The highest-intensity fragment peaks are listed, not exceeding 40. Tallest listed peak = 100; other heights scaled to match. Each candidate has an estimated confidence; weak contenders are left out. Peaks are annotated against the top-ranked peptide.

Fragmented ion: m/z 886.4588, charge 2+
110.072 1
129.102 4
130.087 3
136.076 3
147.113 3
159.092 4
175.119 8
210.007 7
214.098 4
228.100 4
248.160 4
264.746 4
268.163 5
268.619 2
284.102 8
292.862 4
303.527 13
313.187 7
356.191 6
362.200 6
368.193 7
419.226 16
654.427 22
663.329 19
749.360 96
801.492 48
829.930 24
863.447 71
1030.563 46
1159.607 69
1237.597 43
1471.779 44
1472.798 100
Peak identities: 175.119 y1, 654.427 y6, 801.492 y7, 1030.563 y9, 1159.607 y10, 1471.779 y13, 284.102 b2-NH3, 313.187 int(PSK), 159.092 imm(W)
ID: WNPSKENDFPGVILR
Match confidence: 90%
Modifications: none; Calculated monoisotopic mass: 1770.9053 Da; Precursor error: -1.3 ppm; Intensity explained: 36%; Cleavages seen: 6 of 14; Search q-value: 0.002; Taxon: Chlamydomonas reinhardtii; Observed mass: 1770.903 Da; Order taken from the database: W1-N2, P3-K5, N7-D8, P10-L14

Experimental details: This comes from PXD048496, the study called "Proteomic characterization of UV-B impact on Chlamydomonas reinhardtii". The sample comes from Chlamydomonas reinhardtii. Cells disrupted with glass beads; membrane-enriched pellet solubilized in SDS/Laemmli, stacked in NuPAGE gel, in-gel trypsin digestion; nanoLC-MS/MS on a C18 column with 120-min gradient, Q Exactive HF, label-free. Experimental condition: material: cells, membrane-enriched pellet; treatment: control (UV-B blocked); time: 16 h; medium: High Salt Medium. Digestion was done with trypsin. The experiment used Q Exactive HF as its mass spectrometer.